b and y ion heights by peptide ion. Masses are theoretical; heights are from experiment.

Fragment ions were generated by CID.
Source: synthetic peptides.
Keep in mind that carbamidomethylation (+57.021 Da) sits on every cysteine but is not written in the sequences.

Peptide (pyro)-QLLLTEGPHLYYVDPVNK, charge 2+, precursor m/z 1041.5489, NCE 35
- 1625.821 | 999 b14
- 457.277 | 859 y4
- 1401.716 | 300 y12
- 1248.662 | 260 b11
- 997.499 | 240 y8
- 1510.794 | 230 b13
- 1085.599 | 210 b10
- 834.436 | 180 y7
- 816.407 | 170 y14(2+)
- 1344.695 | 160 y11
- 972.515 | 150 b9
- 1411.726 | 130 b12
- 1110.583 | 120 y9
- 572.304 | 110 y5
- 835.456 | 100 b8
- 1821.942 | 90 b16
- 1530.759 | 80 y13
- 1631.806 | 70 y14
- 552.339 | 50 b5
- 671.372 | 50 y6
- 701.362 | 50 y12(2+)
- 872.949 | 50 y15(2+)
- 929.491 | 50 y16(2+)
- 765.883 | 40 y13(2+)
- 338.207 | 30 b3
- 451.292 | 30 b4
- 624.835 | 30 b11(2+)
- 672.851 | 30 y11(2+)
- 1247.642 | 30 y10
- 1935.985 | 30 b17
- 360.224 | 20 y3
- 555.795 | 20 y9(2+)
- 738.403 | 20 b7

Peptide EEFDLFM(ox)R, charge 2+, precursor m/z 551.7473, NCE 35
- 469.223 | 999 y3
- 291.657 | 330 y4(2+)
- 422.705 | 330 y6(2+)
- 322.154 | 310 y2
- 582.307 | 290 y4
- 697.334 | 260 y5
- 844.402 | 150 y6
- 175.119 | 60 y1
- 259.092 | 50 b2
- 406.161 | 30 b3
- 521.188 | 30 b4
- 634.272 | 30 b5
- 487.226 | 20 y7(2+)
- 781.340 | 10 b6
- 928.376 | 10 b7

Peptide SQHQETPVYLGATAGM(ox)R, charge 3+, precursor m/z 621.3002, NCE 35
- 592.291 | 999 b10(2+)
- 679.319 | 909 y7
- 742.362 | 809 b14(2+)
- 706.844 | 689 b13(2+)
- 379.176 | 619 y3
- 656.320 | 360 b12(2+)
- 450.213 | 350 y4
- 535.749 | 330 b9(2+)
- 551.261 | 330 y5
- 478.237 | 140 y9(2+)
- 907.427 | 130 b8
- 844.391 | 120 b16(2+)
- 770.873 | 100 b15(2+)
- 792.403 | 100 y8
- 1070.490 | 100 b9
- 454.217 | 80 b8(2+)
- 396.705 | 70 y8(2+)
- 527.771 | 70 y10(2+)
- 576.298 | 70 y11(2+)
- 711.306 | 70 b6
- 610.258 | 60 b5
- 322.154 | 50 y2
- 955.467 | 50 y9
- 823.901 | 20 y15(2+)
- 1183.574 | 20 b10
- 340.163 | 10 y7(2+)
- 404.683 | 10 b7(2+)

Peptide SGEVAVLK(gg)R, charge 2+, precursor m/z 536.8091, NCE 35
- 700.446 | 999 y5
- 629.409 | 779 y4
- 530.341 | 689 y3
- 417.257 | 410 y2
- 444.209 | 340 b5
- 274.103 | 330 b3
- 799.515 | 240 y6
- 373.172 | 230 b4
- 656.361 | 150 b7
- 898.499 | 140 b8
- 175.119 | 80 y1
- 400.261 | 80 y6(2+)
- 543.277 | 80 b6
- 464.782 | 60 y7(2+)
- 315.208 | 20 y4(2+)
- 493.293 | 20 y8(2+)

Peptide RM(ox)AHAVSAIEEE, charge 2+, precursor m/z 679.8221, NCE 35
- 606.296 | 999 b11(2+)
- 541.774 | 659 b10(2+)
- 953.499 | 440 b9
- 420.711 | 250 b8(2+)
- 840.414 | 210 b8
- 477.253 | 200 b9(2+)
- 1082.541 | 150 b10
- 341.676 | 120 b6(2+)
- 512.240 | 120 b4
- 583.277 | 120 b5
- 519.230 | 100 y4
- 590.267 | 100 y5
- 769.377 | 90 b7
- 406.146 | 80 y3
- 776.367 | 80 y7
- 385.192 | 50 b7(2+)
- 277.103 | 40 y2
- 528.254 | 40 y10(2+)
- 682.345 | 40 b6
- 847.404 | 30 y8
- 984.463 | 30 y9
- 375.181 | 20 b3
- 601.772 | 20 y11(2+)
- 1055.500 | 10 y10

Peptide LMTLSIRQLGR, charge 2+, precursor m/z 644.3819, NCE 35
- 629.384 | 999 y5
- 1113.645 | 976 b10
- 522.320 | 908 y9(2+)
- 473.283 | 726 y4
- 346.180 | 590 b3
- 815.481 | 590 b7
- 1056.623 | 386 b9
- 587.840 | 340 y10(2+)
- 245.132 | 318 b2
- 415.254 | 318 y7(2+)
- 943.539 | 295 b8
- 345.224 | 250 y3
- 829.500 | 250 y7
- 471.796 | 227 y8(2+)
- 528.815 | 204 b9(2+)
- 546.296 | 204 b5
- 742.468 | 204 y6
- 1043.632 | 182 y9
- 557.326 | 159 b10(2+)
- 371.738 | 136 y6(2+)
- 232.140 | 114 y2
- 459.264 | 114 b4
- 659.380 | 91 b6
- 408.244 | 68 b7(2+)
- 942.584 | 45 y8
- 315.196 | 23 y5(2+)

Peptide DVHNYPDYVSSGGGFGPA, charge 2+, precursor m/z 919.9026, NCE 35
- 1103.479 | 999 b9
- 736.326 | 799 y9
- 1210.537 | 360 y13
- 629.268 | 320 b5
- 1595.676 | 310 b15
- 835.394 | 260 y10
- 1004.411 | 240 b8
- 1652.698 | 230 b16
- 826.852 | 180 b16(2+)
- 649.294 | 150 y8
- 875.379 | 150 b17(2+)
- 1190.511 | 150 b10
- 562.262 | 120 y7
- 1277.543 | 120 b11
- 841.348 | 110 b7
- 1448.608 | 110 b14
- 862.389 | 100 y17(2+)
- 798.342 | 90 b15(2+)
- 998.458 | 80 y11
- 1391.586 | 80 b13
- 812.855 | 70 y16(2+)
- 1334.565 | 70 b12
- 466.204 | 50 b4
- 391.198 | 40 y4
- 505.241 | 40 y6
- 448.219 | 30 y5
- 1373.601 | 30 y14
- 724.807 | 20 b14(2+)
- 726.321 | 20 b6
- 1113.485 | 20 y12
- 352.162 | 10 b3

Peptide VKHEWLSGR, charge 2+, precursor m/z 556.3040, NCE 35
- 442.722 | 999 y7(2+)
- 884.437 | 529 y7
- 747.378 | 260 y6
- 618.336 | 210 y5
- 506.770 | 120 y8(2+)
- 228.171 | 90 b2
- 432.257 | 70 y4
- 494.272 | 60 b4
- 319.172 | 50 y3
- 793.436 | 40 b6
- 680.352 | 30 b5
- 232.140 | 20 y2
- 365.230 | 20 b3
- 880.468 | 10 b7

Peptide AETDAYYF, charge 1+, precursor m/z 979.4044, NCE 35
- 814.325 | 999 b7
- 651.262 | 579 b6
- 488.199 | 60 b5
- 779.325 | 50 y6
- 492.213 | 30 y3
- 417.162 | 20 b4
- 563.250 | 20 y4

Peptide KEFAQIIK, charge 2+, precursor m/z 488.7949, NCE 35
- 848.488 | 999 y7
- 719.445 | 689 y6
- 830.477 | 340 b7
- 717.393 | 190 b6
- 572.377 | 130 y5
- 260.197 | 90 y2
- 147.113 | 70 y1
- 604.309 | 60 b5
- 258.145 | 50 b2
- 373.281 | 50 y3
- 405.213 | 30 b3
- 476.250 | 30 b4
- 501.340 | 30 y4
- 359.200 | 20 b6(2+)
- 302.658 | 10 b5(2+)
- 360.226 | 10 y6(2+)
- 424.747 | 10 y7(2+)